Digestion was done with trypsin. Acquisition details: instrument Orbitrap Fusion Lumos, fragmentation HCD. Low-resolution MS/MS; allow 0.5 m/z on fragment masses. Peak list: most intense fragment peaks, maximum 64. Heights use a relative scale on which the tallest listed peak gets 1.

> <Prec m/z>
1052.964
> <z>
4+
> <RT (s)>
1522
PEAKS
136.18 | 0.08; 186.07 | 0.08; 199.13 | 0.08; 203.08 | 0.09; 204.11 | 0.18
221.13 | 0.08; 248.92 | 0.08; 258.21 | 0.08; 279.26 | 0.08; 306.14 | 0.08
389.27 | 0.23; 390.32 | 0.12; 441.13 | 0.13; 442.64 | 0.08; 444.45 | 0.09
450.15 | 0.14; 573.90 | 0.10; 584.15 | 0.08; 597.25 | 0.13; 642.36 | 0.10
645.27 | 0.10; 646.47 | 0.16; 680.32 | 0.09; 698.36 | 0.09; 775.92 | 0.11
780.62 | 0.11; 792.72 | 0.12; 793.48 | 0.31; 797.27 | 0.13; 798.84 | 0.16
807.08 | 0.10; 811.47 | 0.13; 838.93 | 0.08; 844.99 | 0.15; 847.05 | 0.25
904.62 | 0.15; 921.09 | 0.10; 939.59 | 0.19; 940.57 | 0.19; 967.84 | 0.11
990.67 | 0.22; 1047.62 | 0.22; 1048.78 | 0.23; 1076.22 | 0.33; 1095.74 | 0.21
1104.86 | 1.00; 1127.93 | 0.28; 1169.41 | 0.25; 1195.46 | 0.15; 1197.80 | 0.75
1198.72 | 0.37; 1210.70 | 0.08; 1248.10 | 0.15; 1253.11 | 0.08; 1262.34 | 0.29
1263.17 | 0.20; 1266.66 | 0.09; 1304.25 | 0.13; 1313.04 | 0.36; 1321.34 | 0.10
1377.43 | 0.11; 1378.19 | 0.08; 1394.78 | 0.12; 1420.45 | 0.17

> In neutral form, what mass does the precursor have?
It comes to 4207.827 Da, via (m/z − 1.00728) × 4.

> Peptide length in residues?
Residues: 40.

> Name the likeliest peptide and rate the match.
#1 FTGYQTIQQQSSSETEGEGGNTADASSEEEGDRVEDGKGK - 99%

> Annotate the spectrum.
imm. Y 136.18, y2-H2O 186.07, y2 204.11, a2 221.13, b2 248.92, b3 306.14, y4 389.27, b5 597.25, b6-H2O 680.32, b6 698.36, b7-H2O or b14²⁺ 793.48, y24³⁺ 798.84, b7 811.47, y16²⁺ 847.05, y17²⁺ 904.62, b8 939.59, y19²⁺ 990.67, y20²⁺ 1047.62, precursor-H2O⁴⁺ 1048.78, y21²⁺ 1076.22, y22²⁺ 1104.86, y23²⁺ 1169.41, b10 1195.46, y24²⁺ 1197.80, y25²⁺ 1262.34, y26²⁺ 1313.04, y27²⁺ 1377.43, y28²⁺ 1420.45

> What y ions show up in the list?
y2, y4, y16, y17, y19, y20, y21, y22, y23, y24, y25, y26, y27 and y28.

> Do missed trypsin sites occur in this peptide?
The peptide has 2, after R33 and K38.

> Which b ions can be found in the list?
b2, b3, b5, b6, b7, b8 and b10.